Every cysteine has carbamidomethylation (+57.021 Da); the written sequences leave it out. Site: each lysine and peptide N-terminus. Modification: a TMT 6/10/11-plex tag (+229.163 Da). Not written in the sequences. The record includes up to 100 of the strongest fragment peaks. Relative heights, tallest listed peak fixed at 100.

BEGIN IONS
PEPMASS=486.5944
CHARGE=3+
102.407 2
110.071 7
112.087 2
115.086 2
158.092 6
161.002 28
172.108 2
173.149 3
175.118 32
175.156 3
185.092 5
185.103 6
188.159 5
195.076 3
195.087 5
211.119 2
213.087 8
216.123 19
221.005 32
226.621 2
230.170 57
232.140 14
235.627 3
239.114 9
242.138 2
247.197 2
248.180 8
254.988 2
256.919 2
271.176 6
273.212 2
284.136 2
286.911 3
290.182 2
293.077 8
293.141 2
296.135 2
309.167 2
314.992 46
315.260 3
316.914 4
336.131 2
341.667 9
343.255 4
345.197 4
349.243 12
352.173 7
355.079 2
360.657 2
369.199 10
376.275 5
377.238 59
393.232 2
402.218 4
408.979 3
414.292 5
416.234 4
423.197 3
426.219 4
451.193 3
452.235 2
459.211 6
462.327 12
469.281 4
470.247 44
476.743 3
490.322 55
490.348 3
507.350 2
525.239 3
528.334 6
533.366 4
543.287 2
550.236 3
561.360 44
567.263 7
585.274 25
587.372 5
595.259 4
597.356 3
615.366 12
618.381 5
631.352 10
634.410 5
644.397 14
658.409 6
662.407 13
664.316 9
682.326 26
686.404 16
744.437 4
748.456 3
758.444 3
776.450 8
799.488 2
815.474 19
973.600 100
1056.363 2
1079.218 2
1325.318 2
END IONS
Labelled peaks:
175.118 y1 +R
232.140 y2 +G
369.199 y3 +H
185.103 y3(2+)
470.247 y4 +T
235.627 y4(2+)
585.274 y5 +D
293.141 y5(2+)
682.326 y6 +P
341.667 y6(2+)
377.238 b1 +F
490.322 b2 +I
561.360 b3 +A
662.407 b4 +T
776.450 b5 +N
158.092 y1-NH3
352.173 y3-NH3
452.235 y4-H2O
226.621 y4-H2O(2+)
567.263 y5-H2O
284.136 y5-H2O(2+)
664.316 y6-H2O
644.397 b4-H2O
758.444 b5-H2O
349.243 a1
462.327 a2
533.366 a3
634.410 a4
748.456 a5
185.092 int. PD-CO
195.087 int. HG
211.119 int. TH-CO
213.087 int. PD
239.114 int. TH
296.135 int. THG
451.193 int. PDTH
110.071 immonium H
112.087 immonium R-NH3
230.170 cleaved tag
Candidate peptides:
1. FIATNPDTHGR (confident)
Chemical formula: C61[13C]4H101N18[15N]O19 | Calculated monoisotopic mass: 1456.7626 Da | Precursor mass error: -0.8 ppm | Matched intensity: 54% | Observed mass: 1456.761 Da | Order taken from the database: none

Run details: The digesting enzyme was trypsin. Instrument | Orbitrap Fusion Lumos.